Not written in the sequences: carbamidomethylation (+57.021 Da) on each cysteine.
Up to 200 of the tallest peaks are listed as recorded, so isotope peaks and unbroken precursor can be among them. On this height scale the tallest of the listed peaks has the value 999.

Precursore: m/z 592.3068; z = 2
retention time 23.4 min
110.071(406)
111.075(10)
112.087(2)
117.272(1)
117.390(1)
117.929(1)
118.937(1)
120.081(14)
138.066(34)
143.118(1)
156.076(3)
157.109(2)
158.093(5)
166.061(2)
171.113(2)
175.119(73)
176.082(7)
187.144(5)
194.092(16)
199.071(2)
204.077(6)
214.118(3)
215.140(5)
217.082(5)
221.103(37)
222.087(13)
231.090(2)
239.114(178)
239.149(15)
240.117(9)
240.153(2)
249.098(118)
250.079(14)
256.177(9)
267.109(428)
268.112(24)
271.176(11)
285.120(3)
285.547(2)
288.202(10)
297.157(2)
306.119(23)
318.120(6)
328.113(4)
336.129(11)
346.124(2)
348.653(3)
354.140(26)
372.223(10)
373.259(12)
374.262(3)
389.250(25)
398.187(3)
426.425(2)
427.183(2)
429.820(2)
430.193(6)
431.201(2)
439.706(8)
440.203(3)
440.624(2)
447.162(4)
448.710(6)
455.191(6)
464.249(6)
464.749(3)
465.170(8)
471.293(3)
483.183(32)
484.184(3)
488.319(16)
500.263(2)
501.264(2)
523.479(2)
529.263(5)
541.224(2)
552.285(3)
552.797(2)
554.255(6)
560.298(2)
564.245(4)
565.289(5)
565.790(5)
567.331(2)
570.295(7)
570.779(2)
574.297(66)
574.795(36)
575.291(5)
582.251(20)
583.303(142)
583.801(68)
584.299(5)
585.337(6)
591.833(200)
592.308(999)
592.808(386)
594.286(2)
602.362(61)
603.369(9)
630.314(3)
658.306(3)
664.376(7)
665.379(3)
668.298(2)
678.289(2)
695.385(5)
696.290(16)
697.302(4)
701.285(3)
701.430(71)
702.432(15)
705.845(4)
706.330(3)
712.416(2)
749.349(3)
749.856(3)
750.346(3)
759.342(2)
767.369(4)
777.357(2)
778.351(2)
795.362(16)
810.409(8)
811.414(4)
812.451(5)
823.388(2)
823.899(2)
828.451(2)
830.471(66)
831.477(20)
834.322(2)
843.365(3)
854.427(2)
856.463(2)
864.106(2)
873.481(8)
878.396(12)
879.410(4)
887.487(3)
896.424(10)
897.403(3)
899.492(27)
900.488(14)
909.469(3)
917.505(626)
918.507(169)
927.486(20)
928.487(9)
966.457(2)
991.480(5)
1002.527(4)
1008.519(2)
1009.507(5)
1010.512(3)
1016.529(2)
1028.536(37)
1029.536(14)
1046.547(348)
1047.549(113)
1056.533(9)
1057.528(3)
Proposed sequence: HESEVNVTIR
How sure: 0.99
Mods: none
Formula: C49H82N16O18
Theoretical neutral mass: 1182.5993 Da
Share of listed intensity explained: 86%
Backbone bonds with an ion: 9 of 9
Residues whose order the peaks leave open: none
Identified fragments: 175.12 -> y1; 288.20 -> y2; 389.25 -> y3; 488.32 -> y4; 602.36 -> y5; 701.43 -> y6; 830.47 -> y7; 917.51 -> y8; 1046.55 -> y9; 267.11 -> b2; 354.14 -> b3; 483.18 -> b4; 582.25 -> b5; 696.29 -> b6; 348.65 -> b6^2; 795.36 -> b7; 398.19 -> b7^2; 448.71 -> b8^2; 157.11 -> y1-H2O; 158.09 -> y1-NH3; 271.18 -> y2-NH3; 372.22 -> y3-NH3; 471.29 -> y4-NH3; 585.34 -> y5-NH3; 899.49 -> y8-H2O; 1028.54 -> y9-H2O; 249.10 -> b2-H2O; 336.13 -> b3-H2O; 465.17 -> b4-H2O; 564.25 -> b5-H2O; 678.29 -> b6-H2O; 777.36 -> b7-H2O; 878.40 -> b8-H2O; 439.71 -> b8-H2O^2; 991.48 -> b9-H2O; 239.11 -> a2; 455.19 -> a4; 554.26 -> a5; 668.30 -> a6; 767.37 -> a7; 583.30 -> precursor-H2O^2; 592.31 -> precursor^2; 187.14 -> int(TI-CO); 199.07 -> int(ES-H2O); 214.12 -> int(VN); 215.14 -> int(TI); 217.08 -> int(ES); 328.11 -> int(ESE-H2O); 346.12 -> int(ESE); 430.19 -> int(SEVN); 110.07 -> imm. H; 112.09 -> imm. R-NH3; 111.08 -> imm. H iso1; 240.12 -> a2 iso1; 268.11 -> b2 iso1; 431.20 -> int(SEVN) iso1; 484.18 -> b4 iso1; 583.80 -> precursor-H2O^2 iso1; 584.30 -> precursor-H2O^2 iso2; 592.81 -> precursor^2 iso1; 603.37 -> y5 iso1; 702.43 -> y6 iso1; 831.48 -> y7 iso1; 900.49 -> y8-H2O iso1; 918.51 -> y8 iso1; 1029.54 -> y9-H2O iso1; 1047.55 -> y9 iso1

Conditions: Peptides were fragmented with HCD. Source: synthetic peptides.